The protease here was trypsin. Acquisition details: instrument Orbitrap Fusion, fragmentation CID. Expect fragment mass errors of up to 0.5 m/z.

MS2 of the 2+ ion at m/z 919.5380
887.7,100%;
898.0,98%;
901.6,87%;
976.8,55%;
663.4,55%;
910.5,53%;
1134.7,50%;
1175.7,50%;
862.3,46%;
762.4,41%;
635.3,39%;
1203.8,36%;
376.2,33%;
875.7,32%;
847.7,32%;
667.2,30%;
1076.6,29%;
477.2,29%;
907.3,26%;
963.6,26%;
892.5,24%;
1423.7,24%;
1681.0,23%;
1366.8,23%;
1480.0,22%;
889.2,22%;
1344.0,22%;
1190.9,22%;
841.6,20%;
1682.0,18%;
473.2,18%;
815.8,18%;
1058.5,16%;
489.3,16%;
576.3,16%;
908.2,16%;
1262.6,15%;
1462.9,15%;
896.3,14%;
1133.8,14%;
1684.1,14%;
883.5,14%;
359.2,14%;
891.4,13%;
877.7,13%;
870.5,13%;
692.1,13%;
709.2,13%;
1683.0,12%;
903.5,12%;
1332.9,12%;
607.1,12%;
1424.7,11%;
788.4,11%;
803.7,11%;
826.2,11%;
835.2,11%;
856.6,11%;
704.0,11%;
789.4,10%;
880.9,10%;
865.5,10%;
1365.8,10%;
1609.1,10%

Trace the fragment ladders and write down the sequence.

Neutral precursor mass: 1837.061 Da, from m/z 919.5380 at charge 2+.

Starting from water plus a proton (19.018), the y series reads from the C-terminus:
y1 376.2: +357.2 = K(+229.16)
y2 477.2: +101.0 = T
y3 576.3: +99.1 = V
y4 663.4: +87.1 = S
y5 762.4: +99.0 = V
y6 875.7: +113.3 = L/I
y7 976.8: +101.1 = T
y9 1203.8: +227.0 = possibly A + R, or L/I + N, or Q + V
y10 1332.9: +129.1 = E
y11 1480.0: +147.1 = F
Remaining mass between the last y ion and MH+: 358.1 = E with the terminal +229.16

Starting from a proton (1.007), the b series reads from the N-terminus:
b1 359.2: +358.2 = E with the terminal +229.16
b3 635.3: +276.1 = possibly E + F, or E + M(+15.99), or L/I + Y
b4 692.1: +56.8 = G
b? 862.3: +170.2 = possibly A + V, or G + L/I
b? 963.6: +101.3 = T
b? 1076.6: +113.0 = L/I
b? 1175.7: +99.1 = V
b? 1262.6: +86.9 = S
b? 1462.9: +200.3 = possibly A + E, or L/I + S, or T + V
Interval from the last b ion to the full peptide (MH+ less H2O): 357.2 = K(+229.16)

Sequence with mass gaps: [TMT6plex]-EFEG<170.2>TLVSVTK[TMT6plex]. L is written for L/I.

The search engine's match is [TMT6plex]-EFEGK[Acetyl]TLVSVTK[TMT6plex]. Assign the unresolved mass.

K[Acetyl] accounts for the 170.2 gap (calc. 170.106).
The peptide's calculated mass is 1837.060 Da.

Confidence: 99%
Marked peaks: 359.2 -> b1 | 376.2 -> y1 | 477.2 -> y2 | 576.3 -> y3 | 635.3 -> b3 | 663.4 -> y4 | 667.2 -> y10(2+) | 692.1 -> b4 | 762.4 -> y5 | 862.3 -> b5 | 875.7 -> y6 | 910.5 -> prec-H2O(2+) | 963.6 -> b6 | 976.8 -> y7 | 1058.5 -> b7-H2O | 1076.6 -> b7 | 1175.7 -> b8 | 1203.8 -> y9 | 1262.6 -> b9 | 1332.9 -> y10 | 1462.9 -> b11 | 1480.0 -> y11